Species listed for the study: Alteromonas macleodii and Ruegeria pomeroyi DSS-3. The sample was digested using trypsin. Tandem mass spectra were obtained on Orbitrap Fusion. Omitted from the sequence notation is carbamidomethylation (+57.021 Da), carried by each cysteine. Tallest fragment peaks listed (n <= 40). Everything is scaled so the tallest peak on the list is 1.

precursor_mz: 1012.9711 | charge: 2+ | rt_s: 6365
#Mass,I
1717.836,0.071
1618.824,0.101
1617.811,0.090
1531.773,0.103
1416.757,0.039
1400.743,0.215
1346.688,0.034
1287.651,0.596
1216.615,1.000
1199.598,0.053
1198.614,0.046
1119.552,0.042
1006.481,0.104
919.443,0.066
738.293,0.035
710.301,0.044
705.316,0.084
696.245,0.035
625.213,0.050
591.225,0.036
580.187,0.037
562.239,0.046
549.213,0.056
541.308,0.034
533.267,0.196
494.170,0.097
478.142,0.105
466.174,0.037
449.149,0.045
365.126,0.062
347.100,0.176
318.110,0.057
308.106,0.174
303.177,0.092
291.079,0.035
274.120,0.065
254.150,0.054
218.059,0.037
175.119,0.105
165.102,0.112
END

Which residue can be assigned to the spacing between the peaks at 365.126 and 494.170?
The step is 129.044; glutamate (E) has residue mass 129.043 and matches it.

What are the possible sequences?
{"FCGEMIAPLSTIGDTEGAR": "99%"}

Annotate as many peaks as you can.
175.12,y1
218.06,internal-CG
303.18,y3
308.11,b2
318.11,internal-GEM
347.10,internal-CGE
365.13,b3
466.17,a4
478.14,internal-CGEM
494.17,b4
533.27,y5
625.21,b5
705.32,y7
710.30,a6
738.29,b6
919.44,y9
1006.48,y10
1119.55,y11
1198.61,y12-H2O
1199.60,y12-NH3
1216.62,y12
1287.65,y13
1400.74,y14
1531.77,y15
1717.84,y17

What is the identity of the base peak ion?
The peak at m/z 1216.615 is assigned to y12, which represents the last 12 residues (PLSTIGDTEGAR), charge 1+.

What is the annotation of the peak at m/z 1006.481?
The peak at m/z 1006.481 is the ion y10, which here means the last 10 residues (STIGDTEGAR), charge 1+.

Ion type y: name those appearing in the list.
y1, y3, y5, y7, y9, y10, y11, y12, y13, y14, y15 and y17.

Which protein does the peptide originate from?
3-methylmercaptopropionyl-CoA dehydrogenase (dmdC, Q5LLW7, Ruegeria pomeroyi), residues 47 to 65.